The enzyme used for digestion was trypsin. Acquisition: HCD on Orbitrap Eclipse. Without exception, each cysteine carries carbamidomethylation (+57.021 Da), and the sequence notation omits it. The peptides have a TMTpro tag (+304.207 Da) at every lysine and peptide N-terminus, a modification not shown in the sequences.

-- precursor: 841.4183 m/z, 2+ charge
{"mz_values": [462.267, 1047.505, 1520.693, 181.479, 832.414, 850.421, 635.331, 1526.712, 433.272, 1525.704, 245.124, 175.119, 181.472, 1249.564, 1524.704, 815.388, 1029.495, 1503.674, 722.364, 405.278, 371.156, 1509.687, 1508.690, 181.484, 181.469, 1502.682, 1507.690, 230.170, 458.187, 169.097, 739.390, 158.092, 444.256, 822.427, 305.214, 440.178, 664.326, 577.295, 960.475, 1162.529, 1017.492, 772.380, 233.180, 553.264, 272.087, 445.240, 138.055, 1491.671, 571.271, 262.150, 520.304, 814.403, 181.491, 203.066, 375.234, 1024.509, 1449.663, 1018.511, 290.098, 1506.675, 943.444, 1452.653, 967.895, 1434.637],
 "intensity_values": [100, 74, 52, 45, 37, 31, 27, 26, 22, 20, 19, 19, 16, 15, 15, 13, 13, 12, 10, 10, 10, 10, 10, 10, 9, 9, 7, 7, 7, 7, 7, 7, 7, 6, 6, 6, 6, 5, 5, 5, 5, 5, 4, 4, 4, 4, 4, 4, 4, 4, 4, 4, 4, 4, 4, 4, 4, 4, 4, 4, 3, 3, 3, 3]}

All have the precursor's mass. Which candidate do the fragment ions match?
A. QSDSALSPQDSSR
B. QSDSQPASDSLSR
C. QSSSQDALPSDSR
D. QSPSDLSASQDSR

Choice B (QSDSQPASDSLSR).

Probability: 99%
What each peak is:
y4	462.267
y10	1047.505
y8	832.414
b5	850.421
b3	635.331
b1	433.272
y2-NH3	245.124
y1	175.119
y12	1249.564
y8-NH3	815.388
y10-H2O	1029.495
b4	722.364
a1	405.278
internal PASD	371.156
internal PASDS	458.187
internal PA	169.097
y1-NH3	158.092
y4-H2O	444.256
a5	822.427
tag ion	305.214
y6	664.326
y5	577.295
y9	960.475
y11	1162.529
internal SDS-H2O	272.087
y4-NH3	445.240
internal PASDSL	571.271
y2	262.150
b2	520.304
y8-H2O	814.403
internal SD	203.066
y3	375.234
b7	1018.511
internal SDS	290.098
y9-NH3	943.444